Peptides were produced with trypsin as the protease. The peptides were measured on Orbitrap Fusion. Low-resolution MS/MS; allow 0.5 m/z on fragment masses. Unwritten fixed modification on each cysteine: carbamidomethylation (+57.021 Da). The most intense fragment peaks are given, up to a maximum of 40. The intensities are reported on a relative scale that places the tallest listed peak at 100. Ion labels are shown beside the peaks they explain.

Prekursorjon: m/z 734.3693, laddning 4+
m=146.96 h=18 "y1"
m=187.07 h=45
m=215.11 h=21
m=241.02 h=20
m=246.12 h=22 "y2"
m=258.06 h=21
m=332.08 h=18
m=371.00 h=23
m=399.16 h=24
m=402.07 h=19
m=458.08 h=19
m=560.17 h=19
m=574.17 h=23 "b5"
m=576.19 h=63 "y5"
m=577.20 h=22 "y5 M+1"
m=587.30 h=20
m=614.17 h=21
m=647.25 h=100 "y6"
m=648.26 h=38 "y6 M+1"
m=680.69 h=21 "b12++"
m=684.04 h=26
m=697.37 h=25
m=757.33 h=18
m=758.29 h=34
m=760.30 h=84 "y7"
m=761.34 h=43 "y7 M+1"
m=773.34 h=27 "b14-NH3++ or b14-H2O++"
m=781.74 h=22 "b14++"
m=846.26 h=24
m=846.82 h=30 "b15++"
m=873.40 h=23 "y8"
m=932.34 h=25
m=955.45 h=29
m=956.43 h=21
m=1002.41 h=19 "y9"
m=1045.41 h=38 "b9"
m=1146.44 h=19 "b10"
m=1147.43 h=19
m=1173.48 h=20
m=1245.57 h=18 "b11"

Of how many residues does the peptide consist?
It has 26 residues.

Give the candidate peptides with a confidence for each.
LAEM[Oxidation]LVDKETVDSDELQELLATNDVK (99%)